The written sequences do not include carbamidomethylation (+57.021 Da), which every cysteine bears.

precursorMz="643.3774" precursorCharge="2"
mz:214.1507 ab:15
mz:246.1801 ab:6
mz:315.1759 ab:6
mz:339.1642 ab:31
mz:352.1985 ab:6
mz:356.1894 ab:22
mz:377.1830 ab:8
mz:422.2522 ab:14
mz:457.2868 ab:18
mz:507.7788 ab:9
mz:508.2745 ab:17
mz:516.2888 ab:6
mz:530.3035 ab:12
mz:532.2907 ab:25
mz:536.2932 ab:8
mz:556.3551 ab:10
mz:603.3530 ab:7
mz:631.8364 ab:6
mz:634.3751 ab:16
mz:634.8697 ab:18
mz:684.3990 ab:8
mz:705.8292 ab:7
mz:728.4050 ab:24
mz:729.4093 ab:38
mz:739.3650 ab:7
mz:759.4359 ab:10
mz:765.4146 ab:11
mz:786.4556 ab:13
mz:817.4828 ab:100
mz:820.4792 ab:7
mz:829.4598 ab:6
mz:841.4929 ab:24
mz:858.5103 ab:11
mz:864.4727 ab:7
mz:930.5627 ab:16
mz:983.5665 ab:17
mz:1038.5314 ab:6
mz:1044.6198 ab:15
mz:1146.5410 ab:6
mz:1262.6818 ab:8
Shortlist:
1) QINIPVIFDVK [0.99]
Modified residues: none | Calculated monoisotopic mass: 1284.7442 Da | Precursor mass error: -3.1 ppm | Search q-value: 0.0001 | Protein's organism: Flavobacterium johnsoniae
Peak labels: 246.1801 is y2+ | 339.1642 is b3-NH3+ | 352.1985 is y6-NH3++ | 356.1894 is b3+ | 508.2745 is y4+ | 603.3530 is y5-H2O+ | 634.3751 is precursor-H2O++ | 634.8697 is precursor-NH3++ | 817.4828 is y7+ | 930.5627 is y8+ | 1044.6198 is y9+

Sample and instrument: Sample: Flavobacterium johnsoniae. Sample conditions: medium: CYE medium. The peptides come from proteins digested with trypsin. The mass spectrometer used for acquisition was timsTOF Pro.